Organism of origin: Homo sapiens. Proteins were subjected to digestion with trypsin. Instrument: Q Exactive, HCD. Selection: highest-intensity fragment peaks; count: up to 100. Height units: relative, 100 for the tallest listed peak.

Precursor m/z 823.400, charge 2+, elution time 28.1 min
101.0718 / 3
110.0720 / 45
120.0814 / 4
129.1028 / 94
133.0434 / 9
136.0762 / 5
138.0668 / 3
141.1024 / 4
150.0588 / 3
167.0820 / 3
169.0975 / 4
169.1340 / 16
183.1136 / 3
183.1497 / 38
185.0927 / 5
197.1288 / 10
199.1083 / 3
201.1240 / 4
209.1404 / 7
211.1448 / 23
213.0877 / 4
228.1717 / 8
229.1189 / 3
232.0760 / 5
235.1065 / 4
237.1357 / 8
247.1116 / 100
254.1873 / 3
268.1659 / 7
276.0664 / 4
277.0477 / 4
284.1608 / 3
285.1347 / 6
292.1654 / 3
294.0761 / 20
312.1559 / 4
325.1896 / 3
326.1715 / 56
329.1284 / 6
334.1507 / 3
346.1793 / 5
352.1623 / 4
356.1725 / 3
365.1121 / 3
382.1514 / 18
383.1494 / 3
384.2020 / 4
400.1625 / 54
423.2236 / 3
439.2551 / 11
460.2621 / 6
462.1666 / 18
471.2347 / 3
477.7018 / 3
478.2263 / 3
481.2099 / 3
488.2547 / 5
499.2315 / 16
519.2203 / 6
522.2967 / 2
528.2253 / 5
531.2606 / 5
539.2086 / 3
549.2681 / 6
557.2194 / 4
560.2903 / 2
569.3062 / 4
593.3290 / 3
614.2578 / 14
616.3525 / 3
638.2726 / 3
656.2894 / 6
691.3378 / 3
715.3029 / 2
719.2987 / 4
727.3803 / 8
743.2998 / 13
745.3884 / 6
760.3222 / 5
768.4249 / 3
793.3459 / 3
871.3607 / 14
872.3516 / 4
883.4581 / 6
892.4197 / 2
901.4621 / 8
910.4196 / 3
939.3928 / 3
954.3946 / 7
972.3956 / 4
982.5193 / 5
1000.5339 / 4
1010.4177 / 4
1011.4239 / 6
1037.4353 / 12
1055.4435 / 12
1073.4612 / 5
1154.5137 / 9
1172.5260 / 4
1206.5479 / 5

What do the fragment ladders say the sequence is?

Converting the precursor at m/z 823.400 (2+) to neutral mass gives 1644.785 Da.

y series, reading in from the C-terminus, initial value water plus a proton (19.018):
y1 150.0588: +131.0410 = M
y2 247.1116: +97.0528 = P
y3 346.1793: +99.0677 = V
Taking the last y ion from MH+ leaves 1299.61 = an unassigned stretch

b ions in order from the N-terminus, measured from a proton (1.007):
b(n) 400.1625: +399.1552 = an unassigned stretch
b(n) 499.2315: +99.0690 = V
b(n) 614.2578: +115.0263 = D
b(n) 743.2998: +129.0420 = E
b(n) 871.3607: +128.0609 = Q
b(n) 1073.4612: +202.1005 = maybe T + T
b(n) 1172.5260: +99.0648 = V

The complement of y 346.1793 lies 128.09 from b 1172.5260: K

Result: [gap 399.1552]VDEQ[gap 202.1005]VKVPM, incomplete where a mass is shown.

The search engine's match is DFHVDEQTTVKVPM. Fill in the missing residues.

399.1552 = DFH (calculated 399.154)
202.1005 = TT (calculated 202.095)
Total: 1644.782 Da calculated, 1644.785 Da from the precursor.

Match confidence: firm
Peak identities:
101.0718,imm Q
110.0720,imm H
120.0814,imm F
150.0588,y(1)
235.1065,a(2)
247.1116,y(2)
346.1793,y(3)
352.1623,internal HVD
382.1514,b(3)-H2O
384.2020,internal FHV
400.1625,b(3)
471.2347,a(4)
477.7018,b(8)-H2O++
499.2315,b(4)
528.2253,b(9)-H2O++
614.2578,b(5)
691.3378,b(12)-H2O++
715.3029,a(6)
743.2998,b(6)
871.3607,b(7)
954.3946,b(8)-H2O
1055.4435,b(9)-H2O
1073.4612,b(9)
1154.5137,b(10)-H2O
1172.5260,b(10)